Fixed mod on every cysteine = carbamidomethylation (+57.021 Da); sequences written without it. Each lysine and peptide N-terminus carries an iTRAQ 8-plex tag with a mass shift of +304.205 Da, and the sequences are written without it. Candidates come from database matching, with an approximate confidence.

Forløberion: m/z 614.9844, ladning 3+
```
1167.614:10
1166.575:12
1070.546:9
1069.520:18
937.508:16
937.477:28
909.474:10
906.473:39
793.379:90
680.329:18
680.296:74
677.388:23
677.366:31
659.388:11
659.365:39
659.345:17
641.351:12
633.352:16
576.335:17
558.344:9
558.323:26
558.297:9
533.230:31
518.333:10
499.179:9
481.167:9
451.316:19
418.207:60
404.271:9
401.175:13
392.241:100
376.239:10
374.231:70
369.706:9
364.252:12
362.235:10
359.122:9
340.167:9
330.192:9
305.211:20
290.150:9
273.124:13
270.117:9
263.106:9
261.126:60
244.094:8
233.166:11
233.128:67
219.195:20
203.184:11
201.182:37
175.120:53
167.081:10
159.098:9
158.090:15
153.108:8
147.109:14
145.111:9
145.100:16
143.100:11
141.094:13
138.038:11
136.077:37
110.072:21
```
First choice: SPSTPYILFDQDR
Est. probability: 99%
Theoretical neutral mass: 1841.9466 Da; Mass error: -8.3 ppm; Intensity explained: 51%; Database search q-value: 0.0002; From protein: BED-type domain-containing protein (Ahy_A01g001245, A0A445EMG9); Species: Arachis hypogaea; Neutral mass: 1841.931 Da; Residues whose order the peaks leave open: P2-S3
Ion assignments: 175.120 y1; 290.150 y2; 418.207 y3; 533.230 y4; 680.296 y5; 793.379 y6; 906.473 y7; 1069.520 y8; 1166.575 y9; 392.241 b1; 576.335 b3; 677.366 b4; 937.508 b6; 158.090 y1-NH3; 273.124 y2-NH3; 401.175 y3-NH3; 558.323 b3-H2O; 659.365 b4-H2O; 364.252 a1; 244.094 DQ internal; 136.077 imm. Y; 305.211 tag ion

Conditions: This sample is of Arachis hypogaea origin. Sample details: run type: fraction series; material: shell; extract: high-pH reversed-phase peptide fraction; itraq channels: mixed treatment conditions. Cleaved with trypsin. Spectra were acquired on TripleTOF 5600.